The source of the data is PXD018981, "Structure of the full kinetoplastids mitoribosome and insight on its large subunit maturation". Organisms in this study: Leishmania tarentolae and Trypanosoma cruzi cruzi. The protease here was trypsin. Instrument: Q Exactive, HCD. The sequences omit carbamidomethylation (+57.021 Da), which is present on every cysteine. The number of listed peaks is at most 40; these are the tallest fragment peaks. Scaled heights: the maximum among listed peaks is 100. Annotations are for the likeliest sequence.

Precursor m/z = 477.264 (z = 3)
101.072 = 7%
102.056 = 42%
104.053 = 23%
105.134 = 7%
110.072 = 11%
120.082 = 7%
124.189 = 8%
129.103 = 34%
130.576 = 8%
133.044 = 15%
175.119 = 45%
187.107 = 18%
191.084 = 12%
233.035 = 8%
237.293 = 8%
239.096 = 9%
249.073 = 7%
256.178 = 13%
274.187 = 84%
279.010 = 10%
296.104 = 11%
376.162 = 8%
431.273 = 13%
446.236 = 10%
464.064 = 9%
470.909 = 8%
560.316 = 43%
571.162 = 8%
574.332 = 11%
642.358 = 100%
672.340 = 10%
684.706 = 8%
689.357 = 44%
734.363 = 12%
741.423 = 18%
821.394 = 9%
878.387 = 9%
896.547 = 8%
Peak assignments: 175.119 [y1 +R] | 431.273 [y3 +QK] | 560.316 [y4 +E] | 689.357 [y5 +E] | 256.178 [b2 +VR] | 642.358 [b6] | 741.423 [b7 +V] | 101.072 [immonium Q] | 102.056 [immonium E]
Likeliest peptide: VRVTADVEEQKR 0.99
Intensity explained: 45% | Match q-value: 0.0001 | Observed mass: 1428.770 Da | Order taken from the database: V1-R2, V3-D6, Q10-K11